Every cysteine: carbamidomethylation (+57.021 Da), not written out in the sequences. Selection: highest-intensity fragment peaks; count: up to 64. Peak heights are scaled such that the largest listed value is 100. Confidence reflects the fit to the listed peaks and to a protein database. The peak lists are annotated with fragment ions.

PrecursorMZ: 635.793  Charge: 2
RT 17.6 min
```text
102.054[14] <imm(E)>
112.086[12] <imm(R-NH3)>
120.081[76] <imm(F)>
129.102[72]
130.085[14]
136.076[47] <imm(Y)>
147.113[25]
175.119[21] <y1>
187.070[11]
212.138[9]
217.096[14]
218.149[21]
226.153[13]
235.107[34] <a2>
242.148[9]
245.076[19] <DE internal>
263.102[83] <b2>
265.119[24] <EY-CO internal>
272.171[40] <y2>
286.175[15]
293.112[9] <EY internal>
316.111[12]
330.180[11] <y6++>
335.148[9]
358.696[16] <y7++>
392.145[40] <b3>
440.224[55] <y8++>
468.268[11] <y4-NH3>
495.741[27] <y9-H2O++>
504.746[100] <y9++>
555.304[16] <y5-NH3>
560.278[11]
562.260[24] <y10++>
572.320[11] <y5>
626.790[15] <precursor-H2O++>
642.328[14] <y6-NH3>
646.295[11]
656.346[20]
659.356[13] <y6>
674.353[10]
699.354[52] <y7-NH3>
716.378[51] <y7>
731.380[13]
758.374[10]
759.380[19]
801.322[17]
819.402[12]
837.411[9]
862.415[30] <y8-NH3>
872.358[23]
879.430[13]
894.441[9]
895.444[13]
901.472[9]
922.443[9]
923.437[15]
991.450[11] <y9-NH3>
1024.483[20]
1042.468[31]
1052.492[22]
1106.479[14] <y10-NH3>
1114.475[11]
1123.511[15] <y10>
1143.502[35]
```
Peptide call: FDEYGSSGRPR (99%)
Chemical formula: C54H79N17O19; Monoisotopic mass: 1269.5738 Da; Bonds covered: 8 of 10; Neutral mass: 1269.571 Da

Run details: Recorded for this sample: run type: standard. Fragmentation was carried out by HCD. Material: synthetic peptides.